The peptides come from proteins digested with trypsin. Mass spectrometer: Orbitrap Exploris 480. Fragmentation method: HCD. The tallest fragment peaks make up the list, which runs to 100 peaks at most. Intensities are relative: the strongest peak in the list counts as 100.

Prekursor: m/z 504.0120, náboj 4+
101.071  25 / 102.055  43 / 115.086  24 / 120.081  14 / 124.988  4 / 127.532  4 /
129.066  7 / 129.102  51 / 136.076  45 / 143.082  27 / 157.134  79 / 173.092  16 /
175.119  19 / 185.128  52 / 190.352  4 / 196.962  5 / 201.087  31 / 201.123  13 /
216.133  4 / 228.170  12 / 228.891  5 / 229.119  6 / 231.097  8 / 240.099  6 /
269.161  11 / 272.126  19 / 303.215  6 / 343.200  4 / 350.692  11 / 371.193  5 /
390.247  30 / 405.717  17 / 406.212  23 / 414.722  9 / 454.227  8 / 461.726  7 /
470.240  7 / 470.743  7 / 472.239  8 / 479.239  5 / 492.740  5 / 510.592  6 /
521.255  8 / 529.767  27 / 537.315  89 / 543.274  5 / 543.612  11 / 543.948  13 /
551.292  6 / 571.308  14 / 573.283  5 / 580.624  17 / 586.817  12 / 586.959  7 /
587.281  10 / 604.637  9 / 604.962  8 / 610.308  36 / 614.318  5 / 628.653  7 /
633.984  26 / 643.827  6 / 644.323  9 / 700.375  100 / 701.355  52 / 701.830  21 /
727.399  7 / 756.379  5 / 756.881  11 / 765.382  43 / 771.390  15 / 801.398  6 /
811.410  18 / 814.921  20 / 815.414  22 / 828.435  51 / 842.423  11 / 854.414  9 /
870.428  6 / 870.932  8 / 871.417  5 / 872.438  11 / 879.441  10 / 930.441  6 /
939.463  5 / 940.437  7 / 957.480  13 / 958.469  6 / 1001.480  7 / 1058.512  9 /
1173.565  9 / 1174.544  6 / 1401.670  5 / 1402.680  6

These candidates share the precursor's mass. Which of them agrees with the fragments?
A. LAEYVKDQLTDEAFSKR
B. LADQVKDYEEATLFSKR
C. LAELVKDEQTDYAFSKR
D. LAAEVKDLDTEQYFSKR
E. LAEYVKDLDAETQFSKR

The answer is D, LAAEVKDLDTEQYFSKR.

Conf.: 99%
Peak identities: 101.071 [Q immonium], 102.055 [E immonium], 115.086 [internal AA-CO], 120.081 [F immonium], 136.076 [Y immonium], 143.082 [internal AA], 157.134 [a2+], 173.092 [internal AE-CO], 175.119 [y1+], 185.128 [b2+], 201.087 [internal AE], 201.123 [internal EV-CO], 216.133 [internal SK], 228.170 [a3+], 229.119 [internal EV], 231.097 [internal TE], 269.161 [y4++], 272.126 [internal AAE], 303.215 [y2+], 343.200 [internal VKD], 350.692 [y5++], 371.193 [internal AAEV], 390.247 [y3+], 405.717 [y6-H2O++], 406.212 [y6-NH3++], 414.722 [y6++], 470.240 [y7-H2O++], 470.743 [y7-H2O++ iso1], 472.239 [internal EVKD], 479.239 [y7++], 510.592 [y12+++], 521.255 [y8-NH3++], 529.767 [y8++], 537.315 [y4+], 543.612 [y13+++], 543.948 [y13+++ iso1], 587.281 [y9++], 610.308 [y15+++], 633.984 [y16+++], 643.827 [y10++], 644.323 [y10++ iso1], 700.375 [y5+], 727.399 [b7+], 756.379 [y12-H2O++], 756.881 [y12-NH3++], 765.382 [y12++], 811.410 [y6-NH3+], 814.921 [y13++], 828.435 [y6+], 870.428 [y14-H2O++], 870.932 [y14-NH3++], 879.441 [y14++], 939.463 [y7-H2O+], 957.480 [y7+], 1173.565 [y9+], 1401.670 [y11+], 1402.680 [y11+ iso1]